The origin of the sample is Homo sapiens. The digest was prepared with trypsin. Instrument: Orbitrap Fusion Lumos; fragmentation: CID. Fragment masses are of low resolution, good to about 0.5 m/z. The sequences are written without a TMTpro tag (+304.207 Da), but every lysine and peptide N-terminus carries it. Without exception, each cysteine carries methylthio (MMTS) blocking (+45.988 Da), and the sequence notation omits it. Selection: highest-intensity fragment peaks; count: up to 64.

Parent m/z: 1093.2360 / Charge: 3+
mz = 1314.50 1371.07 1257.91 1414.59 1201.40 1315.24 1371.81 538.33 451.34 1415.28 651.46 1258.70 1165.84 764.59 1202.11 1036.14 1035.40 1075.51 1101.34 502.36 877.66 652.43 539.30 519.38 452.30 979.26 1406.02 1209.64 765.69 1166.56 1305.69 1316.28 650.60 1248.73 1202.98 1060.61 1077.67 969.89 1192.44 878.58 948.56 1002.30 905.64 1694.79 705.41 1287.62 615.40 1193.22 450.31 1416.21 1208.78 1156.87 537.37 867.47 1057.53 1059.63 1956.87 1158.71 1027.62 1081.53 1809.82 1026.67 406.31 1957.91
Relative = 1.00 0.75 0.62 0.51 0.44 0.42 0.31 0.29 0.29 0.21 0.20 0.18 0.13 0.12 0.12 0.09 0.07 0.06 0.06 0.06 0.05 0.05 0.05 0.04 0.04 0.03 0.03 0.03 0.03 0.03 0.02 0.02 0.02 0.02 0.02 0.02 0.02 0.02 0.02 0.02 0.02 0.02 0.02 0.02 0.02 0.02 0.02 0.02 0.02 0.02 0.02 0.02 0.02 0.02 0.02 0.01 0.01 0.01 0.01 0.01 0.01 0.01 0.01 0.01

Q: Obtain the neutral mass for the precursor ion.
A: Result 3276.686 Da; calc: (m/z − 1.00728) × 3.

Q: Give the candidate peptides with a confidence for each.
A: TLPEVCSEQDELDFLMEALIISK, probability 99%

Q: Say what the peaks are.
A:
b20(2+)	1314.50
b21(2+)	1371.07
b19(2+)	1257.91
b22(2+)	1414.59
b18(2+)	1201.40
y2	538.33
y1	451.34
y3	651.46
b17(2+)	1165.84
y4	764.59
b16(2+)	1101.34
b2-NH3	502.36
y5	877.66
y3 isotope	652.43
y2 isotope	539.30
b2	519.38
y1 isotope	452.30
b14(2+)	979.26
b8	1209.64
y4 isotope	765.69
b19-H2O(2+)	1248.73
y7	1077.67
y5 isotope	878.58
b12	1694.79
y8	1208.78
b14	1956.87
b13	1809.82
b1	406.31
b14 isotope	1957.91

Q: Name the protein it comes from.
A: ALK tyrosine kinase receptor (ALK, Q9UM73), residues 1151 to 1173.

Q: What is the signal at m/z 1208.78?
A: Ion: y8. m/z: 1208.78. Corresponds to the last 8 residues (MEALIISK), charge 1+.

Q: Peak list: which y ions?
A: y1, y2, y3, y4, y5, y7 and y8.

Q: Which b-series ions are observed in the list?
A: b1, b2, b8, b12, b13, b14, b16, b17, b18, b19, b20, b21 and b22.